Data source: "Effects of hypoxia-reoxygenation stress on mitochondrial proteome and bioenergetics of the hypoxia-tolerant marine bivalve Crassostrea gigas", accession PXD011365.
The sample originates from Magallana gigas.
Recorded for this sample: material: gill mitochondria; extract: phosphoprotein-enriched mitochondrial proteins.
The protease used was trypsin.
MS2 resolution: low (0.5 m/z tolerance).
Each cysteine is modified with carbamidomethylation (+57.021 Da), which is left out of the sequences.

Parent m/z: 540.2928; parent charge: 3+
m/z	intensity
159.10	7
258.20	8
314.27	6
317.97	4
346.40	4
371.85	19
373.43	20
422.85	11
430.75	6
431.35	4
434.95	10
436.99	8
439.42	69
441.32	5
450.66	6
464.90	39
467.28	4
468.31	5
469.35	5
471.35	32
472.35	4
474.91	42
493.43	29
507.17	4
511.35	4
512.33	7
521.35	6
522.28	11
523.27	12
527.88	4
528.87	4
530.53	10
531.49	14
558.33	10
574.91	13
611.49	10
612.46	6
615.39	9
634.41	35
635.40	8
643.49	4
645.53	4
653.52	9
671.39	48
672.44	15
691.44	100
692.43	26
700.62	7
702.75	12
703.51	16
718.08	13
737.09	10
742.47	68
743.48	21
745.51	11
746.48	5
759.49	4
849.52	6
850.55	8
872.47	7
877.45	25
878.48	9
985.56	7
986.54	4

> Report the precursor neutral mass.
The expression (m/z − 1.00728) × 3 evaluates to 1617.857 Da.

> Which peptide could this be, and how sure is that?
1. IAEPFIAWGYPNLK - 99%

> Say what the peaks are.
mz,ion
159.10,immonium W
314.27,b3
346.40,y6^2+
371.85,b7^2+
439.42,y7^2+
464.90,b8^2+
471.35,y4
472.35,y4 13C
474.91,y8^2+
493.43,b9^2+
531.49,y9^2+
558.33,b5
574.91,b10^2+
634.41,y5
635.40,y5 13C
653.52,y11^2+
671.39,b6
672.44,b6 13C
691.44,y6
692.43,y6 13C
718.08,y12^2+
737.09,b13^2+
742.47,b7
743.48,b7 13C
877.45,y7
878.48,y7 13C
985.56,b9
986.54,b9 13C

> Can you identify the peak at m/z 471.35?
The peak at m/z 471.35 is assigned to y4, which represents the last 4 residues (PNLK), charge 1+.